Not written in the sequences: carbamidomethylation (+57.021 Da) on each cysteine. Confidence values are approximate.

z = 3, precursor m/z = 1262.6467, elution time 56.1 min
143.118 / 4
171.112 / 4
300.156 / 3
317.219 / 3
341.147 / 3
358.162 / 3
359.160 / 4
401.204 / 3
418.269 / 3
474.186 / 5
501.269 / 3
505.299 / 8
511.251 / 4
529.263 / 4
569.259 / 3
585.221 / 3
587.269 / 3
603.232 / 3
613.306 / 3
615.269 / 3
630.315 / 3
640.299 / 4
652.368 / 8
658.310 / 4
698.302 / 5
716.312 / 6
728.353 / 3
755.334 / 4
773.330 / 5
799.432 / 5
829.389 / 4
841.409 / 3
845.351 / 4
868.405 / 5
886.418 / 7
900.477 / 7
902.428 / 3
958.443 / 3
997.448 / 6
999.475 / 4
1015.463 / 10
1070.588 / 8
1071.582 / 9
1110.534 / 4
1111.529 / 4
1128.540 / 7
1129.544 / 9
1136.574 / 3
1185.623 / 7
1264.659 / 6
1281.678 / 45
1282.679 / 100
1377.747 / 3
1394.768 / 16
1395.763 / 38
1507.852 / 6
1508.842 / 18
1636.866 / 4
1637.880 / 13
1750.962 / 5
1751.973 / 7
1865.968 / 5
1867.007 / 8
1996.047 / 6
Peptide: PVELPNCNLVKGIETGAEDLEILPNGLTFFSTGLK 0.90
Modified residues: only the fixed ones | Precursor mass error: -10.9 ppm | Share of listed intensity explained: 26% | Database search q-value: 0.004 | Observed mass: 3784.918 Da | Termini: one end was not made by the enzyme
What each peak is: {"GIE internal": 300.156, "y3": 317.219, "EDL internal": 358.162, "GIET internal": 401.204, "y4": 418.269, "y5": 505.299, "y6": 652.368, "y7": 799.432, "y8": 900.477, "y10": 1070.588, "b10": 1136.574, "b11": 1264.659, "y12": 1281.678, "y13-NH3": 1377.747, "y13": 1394.768, "y14": 1507.852}

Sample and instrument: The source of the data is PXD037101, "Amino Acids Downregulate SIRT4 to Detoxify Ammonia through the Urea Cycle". The material is from Mus musculus. The study asks how amino acids regulate ammonia removal and shows that SIRT4 removes lysine carbamylation from ornithine transcarbamylase (OTC K307) to inactivate it. These two runs are carbamyl-lysine-enriched peptide analyses of mouse liver, used to screen for carbamylated proteins. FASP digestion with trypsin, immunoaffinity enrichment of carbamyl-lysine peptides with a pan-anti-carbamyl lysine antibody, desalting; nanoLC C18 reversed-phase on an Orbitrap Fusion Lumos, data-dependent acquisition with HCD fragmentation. The protein sample was treated with trypsin for digestion. The instrument in this experiment was Orbitrap Fusion Lumos; ions were fragmented by HCD.